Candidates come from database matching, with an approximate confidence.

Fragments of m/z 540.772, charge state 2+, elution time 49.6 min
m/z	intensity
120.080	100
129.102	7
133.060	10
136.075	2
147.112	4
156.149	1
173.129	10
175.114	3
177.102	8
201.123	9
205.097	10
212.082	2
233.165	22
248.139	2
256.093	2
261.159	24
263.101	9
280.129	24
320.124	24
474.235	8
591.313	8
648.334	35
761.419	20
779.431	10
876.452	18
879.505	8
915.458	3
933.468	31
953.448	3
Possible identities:
* FGDLGFN[-17.0265]SLK (0.70)
* none of these (0.30)
Peak assignments: 147.112: y1, 591.313: y5, 648.334: y6, 761.419: y7, 876.452: y8, 933.468: y9, 205.097: b2, 320.124: b3, 129.102: y1-18, 915.458: y9-18, 177.102: a2, 173.129: internal-SL-28, 201.123: internal-SL, 120.080: immonium F

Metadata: The protein sample was treated with trypsin for digestion.